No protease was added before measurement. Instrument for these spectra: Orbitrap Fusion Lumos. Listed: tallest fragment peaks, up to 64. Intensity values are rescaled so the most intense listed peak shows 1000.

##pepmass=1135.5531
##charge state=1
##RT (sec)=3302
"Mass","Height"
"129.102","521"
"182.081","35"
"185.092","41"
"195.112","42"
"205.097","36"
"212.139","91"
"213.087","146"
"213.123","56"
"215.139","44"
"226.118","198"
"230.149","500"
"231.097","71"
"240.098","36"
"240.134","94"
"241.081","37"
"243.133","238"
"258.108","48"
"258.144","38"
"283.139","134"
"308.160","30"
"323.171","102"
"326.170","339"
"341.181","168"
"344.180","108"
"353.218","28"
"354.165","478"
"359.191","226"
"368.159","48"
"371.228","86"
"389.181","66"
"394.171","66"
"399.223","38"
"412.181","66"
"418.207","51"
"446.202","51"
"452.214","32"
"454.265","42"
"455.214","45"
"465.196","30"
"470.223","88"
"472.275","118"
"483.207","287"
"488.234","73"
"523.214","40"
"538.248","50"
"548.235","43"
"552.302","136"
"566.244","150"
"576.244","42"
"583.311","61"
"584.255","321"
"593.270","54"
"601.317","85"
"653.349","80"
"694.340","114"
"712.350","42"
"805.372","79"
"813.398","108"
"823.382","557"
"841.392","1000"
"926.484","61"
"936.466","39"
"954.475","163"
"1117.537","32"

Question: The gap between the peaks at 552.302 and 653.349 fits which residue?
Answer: A residue mass of 101.048, that of threonine (T), matches the observed gap of 101.047.

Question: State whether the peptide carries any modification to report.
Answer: Yes, namely cyclisation to pyroglutamate on the N-terminus.

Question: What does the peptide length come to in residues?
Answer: Length: 9 residues.

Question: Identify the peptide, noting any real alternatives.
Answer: [Gln->pyro-Glu]-QEIETKEIY
Certainty: 99%

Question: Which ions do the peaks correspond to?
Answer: 182.081 y1, 552.302 y4, 653.349 y5, 241.081 b2, 354.165 b3, 483.207 b4, 584.255 b5, 712.350 b6, 841.392 b7, 954.475 b8, 465.196 b4-H2O, 566.244 b5-H2O, 694.340 b6-H2O, 823.382 b7-H2O, 936.466 b8-H2O, 213.087 a2, 326.170 a3, 455.214 a4, 813.398 a7, 926.484 a8, 1117.537 precursor-H2O, 212.139 int TK-H2O, 215.139 int EI-CO, 230.149 int TK, 231.097 int ET, 240.134 int KE-H2O, 243.133 int EI, 258.144 int KE, 341.181 int ETK-H2O, 344.180 int IET, 353.218 int KEI-H2O, 359.191 int ETK, 371.228 int KEI, 472.275 int IETK, 488.234 int ETKE